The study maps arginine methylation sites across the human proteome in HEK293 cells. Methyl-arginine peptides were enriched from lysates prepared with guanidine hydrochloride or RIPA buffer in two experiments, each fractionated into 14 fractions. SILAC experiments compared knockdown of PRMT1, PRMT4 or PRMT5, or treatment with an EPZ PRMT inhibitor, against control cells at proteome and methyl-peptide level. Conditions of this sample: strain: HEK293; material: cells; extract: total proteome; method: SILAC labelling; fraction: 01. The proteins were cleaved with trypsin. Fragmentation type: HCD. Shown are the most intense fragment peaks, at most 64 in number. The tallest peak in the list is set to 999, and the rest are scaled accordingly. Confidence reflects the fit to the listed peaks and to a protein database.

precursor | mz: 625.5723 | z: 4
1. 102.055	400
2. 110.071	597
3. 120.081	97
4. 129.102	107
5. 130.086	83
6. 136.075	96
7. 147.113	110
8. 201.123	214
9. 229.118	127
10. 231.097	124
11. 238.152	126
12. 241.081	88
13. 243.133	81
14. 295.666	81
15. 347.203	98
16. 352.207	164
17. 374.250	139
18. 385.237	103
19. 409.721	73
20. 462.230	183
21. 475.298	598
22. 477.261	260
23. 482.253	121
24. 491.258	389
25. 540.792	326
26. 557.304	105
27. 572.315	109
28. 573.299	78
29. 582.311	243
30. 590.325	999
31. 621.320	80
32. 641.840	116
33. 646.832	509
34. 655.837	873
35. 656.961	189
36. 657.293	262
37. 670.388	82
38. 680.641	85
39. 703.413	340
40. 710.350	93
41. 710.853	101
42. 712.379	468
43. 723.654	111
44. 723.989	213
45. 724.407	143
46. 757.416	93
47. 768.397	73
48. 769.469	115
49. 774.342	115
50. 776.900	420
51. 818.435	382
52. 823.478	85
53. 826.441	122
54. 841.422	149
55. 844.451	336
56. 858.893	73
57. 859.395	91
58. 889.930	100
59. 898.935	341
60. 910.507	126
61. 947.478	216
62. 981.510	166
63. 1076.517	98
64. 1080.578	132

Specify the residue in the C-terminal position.
It is lysine (K).

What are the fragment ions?
102.055: a1, 110.071: Imm-H, 129.102: y1-H2O, 130.086: y1-NH3, 147.113: y1, 201.123: SL internal, 229.118: DL internal, 231.097: TE internal, 238.152: y4²⁺, 243.133: EL internal, 295.666: y5²⁺, 352.207: y6²⁺, 374.250: y3, 409.721: y7²⁺, 475.298: y4, 482.253: b9-H2O²⁺, 491.258: b9²⁺, 540.792: b10²⁺, 557.304: b5, 572.315: y5-H2O, 573.299: y5-NH3, 582.311: b11-H2O²⁺, 590.325: y5, 621.320: precursor-NH3⁴⁺, 646.832: b12-H2O²⁺, 655.837: b12²⁺, 670.388: b6, 703.413: y6, 710.350: y12²⁺, 710.853: y12²⁺ 13C, 712.379: b13²⁺, 757.416: b7, 776.900: b14²⁺, 818.435: y7, 826.441: b8-H2O, 841.422: b15²⁺, 844.451: b8, 889.930: b16-H2O²⁺, 898.935: b16²⁺, 947.478: y8, 981.510: b9, 1076.517: y9, 1080.578: b10

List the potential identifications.
ERLASLSSHVTELEEDLDTARK (0.98)

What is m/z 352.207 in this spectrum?
The signal at m/z 352.207 is annotated y6²⁺: the last 6 residues (LDTARK), charge 2+.

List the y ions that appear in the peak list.
y1, y3, y4, y5, y6, y7, y8, y9 and y12.

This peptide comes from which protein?
Liprin-alpha-1 (PPFIA1, Q13136), residues 271 to 292.